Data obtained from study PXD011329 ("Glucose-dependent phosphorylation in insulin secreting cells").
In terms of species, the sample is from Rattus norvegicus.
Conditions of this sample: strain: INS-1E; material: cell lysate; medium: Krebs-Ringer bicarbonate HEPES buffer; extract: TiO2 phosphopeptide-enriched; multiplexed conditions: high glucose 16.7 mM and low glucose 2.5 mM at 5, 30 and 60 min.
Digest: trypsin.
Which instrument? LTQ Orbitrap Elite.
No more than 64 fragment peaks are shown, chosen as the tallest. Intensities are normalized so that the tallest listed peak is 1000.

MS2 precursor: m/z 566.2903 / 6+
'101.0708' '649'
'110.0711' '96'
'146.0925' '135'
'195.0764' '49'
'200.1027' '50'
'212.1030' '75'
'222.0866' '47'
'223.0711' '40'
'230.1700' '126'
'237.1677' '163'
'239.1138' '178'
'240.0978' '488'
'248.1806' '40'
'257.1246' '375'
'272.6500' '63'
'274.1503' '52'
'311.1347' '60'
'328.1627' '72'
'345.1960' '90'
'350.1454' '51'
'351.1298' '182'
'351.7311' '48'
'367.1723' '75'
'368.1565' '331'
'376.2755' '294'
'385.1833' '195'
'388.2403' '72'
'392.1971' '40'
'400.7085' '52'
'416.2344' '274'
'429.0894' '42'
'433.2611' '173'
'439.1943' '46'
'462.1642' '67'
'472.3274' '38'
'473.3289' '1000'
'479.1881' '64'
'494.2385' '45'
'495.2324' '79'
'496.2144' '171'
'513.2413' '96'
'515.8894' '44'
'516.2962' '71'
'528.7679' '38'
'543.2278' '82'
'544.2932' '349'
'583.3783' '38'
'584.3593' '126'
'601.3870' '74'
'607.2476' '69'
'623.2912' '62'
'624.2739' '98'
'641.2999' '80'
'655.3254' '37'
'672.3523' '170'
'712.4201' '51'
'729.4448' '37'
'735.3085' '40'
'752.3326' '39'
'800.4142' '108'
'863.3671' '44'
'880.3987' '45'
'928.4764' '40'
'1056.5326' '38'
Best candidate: (+229.16)-DAQQQQQQQQQQQQQQQQQAQQPK(+229.16)
Certainty: fairly high
Modifications: a TMT 6/10/11-plex tag on the N-terminus and a TMT 6/10/11-plex tag on K24
Chemical formula: C132[13C]8H228N46[15N]2O50
Theoretical neutral mass: 3391.6983 Da
Explained intensity: 52%
Bonds covered: 11 of 23
Order not fixed by the main ion series: Q8-A20
Interpreted peaks:
'101.0708' '649' (Imm-Q)
'110.0711' '96' (unknown)
'146.0925' '135' (unknown)
'195.0764' '49' (unknown)
'200.1027' '50' (unknown)
'212.1030' '75' (unknown)
'222.0866' '47' (unknown)
'223.0711' '40' (unknown)
'230.1700' '126' (intact tag)
'237.1677' '163' (y2++)
'239.1138' '178' (unknown)
'240.0978' '488' (unknown)
'248.1806' '40' (unknown)
'257.1246' '375' (unknown)
'272.6500' '63' (unknown)
'274.1503' '52' (unknown)
'311.1347' '60' (unknown)
'328.1627' '72' (internal AQQ)
'345.1960' '90' (b1)
'350.1454' '51' (unknown)
'351.1298' '182' (unknown)
'351.7311' '48' (unknown)
'367.1723' '75' (unknown)
'368.1565' '331' (unknown)
'376.2755' '294' (y1)
'385.1833' '195' (internal QQQ)
'388.2403' '72' (a2)
'392.1971' '40' (unknown)
'400.7085' '52' (unknown)
'416.2344' '274' (b2)
'429.0894' '42' (unknown)
'433.2611' '173' (unknown)
'439.1943' '46' (unknown)
'462.1642' '67' (unknown)
'472.3274' '38' (unknown)
'473.3289' '1000' (y2)
'479.1881' '64' (unknown)
'494.2385' '45' (unknown)
'495.2324' '79' (unknown)
'496.2144' '171' (unknown)
'513.2413' '96' (internal QQQQ)
'515.8894' '44' (unknown)
'516.2962' '71' (a3)
'528.7679' '38' (unknown)
'543.2278' '82' (unknown)
'544.2932' '349' (b3)
'583.3783' '38' (y3-H2O)
'584.3593' '126' (y3-NH3)
'601.3870' '74' (y3)
'607.2476' '69' (unknown)
'623.2912' '62' (unknown)
'624.2739' '98' (unknown)
'641.2999' '80' (unknown)
'655.3254' '37' (b4-NH3)
'672.3523' '170' (b4)
'712.4201' '51' (y4-NH3)
'729.4448' '37' (y4)
'735.3085' '40' (unknown)
'752.3326' '39' (unknown)
'800.4142' '108' (b5)
'863.3671' '44' (unknown)
'880.3987' '45' (unknown)
'928.4764' '40' (b6)
'1056.5326' '38' (b7)